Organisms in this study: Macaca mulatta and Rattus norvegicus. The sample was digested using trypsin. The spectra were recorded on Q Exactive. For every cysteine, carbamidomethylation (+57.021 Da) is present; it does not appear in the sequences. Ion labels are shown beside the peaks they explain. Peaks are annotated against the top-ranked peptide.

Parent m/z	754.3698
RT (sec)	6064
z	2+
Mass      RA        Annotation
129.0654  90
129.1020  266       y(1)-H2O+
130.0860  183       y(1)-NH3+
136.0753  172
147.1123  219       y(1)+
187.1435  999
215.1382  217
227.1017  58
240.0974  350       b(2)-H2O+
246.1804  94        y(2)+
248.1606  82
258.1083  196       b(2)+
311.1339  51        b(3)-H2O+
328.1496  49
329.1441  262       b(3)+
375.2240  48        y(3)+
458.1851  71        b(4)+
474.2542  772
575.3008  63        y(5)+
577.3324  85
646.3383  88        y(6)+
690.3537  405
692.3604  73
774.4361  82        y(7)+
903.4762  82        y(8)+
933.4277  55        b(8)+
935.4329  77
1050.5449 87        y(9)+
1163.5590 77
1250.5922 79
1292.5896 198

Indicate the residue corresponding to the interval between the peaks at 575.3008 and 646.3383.
With a residue mass of 71.0371, alanine (A) matches the gap of 71.0375.

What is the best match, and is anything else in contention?
[Acetyl]-SQAEFEKAAEEVK
Match confidence: 99%

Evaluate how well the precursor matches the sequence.
m/z (calc) = 754.3674; error = +3.2 ppm.

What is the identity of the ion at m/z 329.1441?
mz=329.1441; ion=b(3)+; description=the first 3 residues (SQA), charge 1+

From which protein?
Acyl-CoA-binding protein (A0A5F8AIM9, Macaca mulatta), residues 2 to 14.

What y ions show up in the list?
y1, y2, y3, y5, y6, y7, y8 and y9.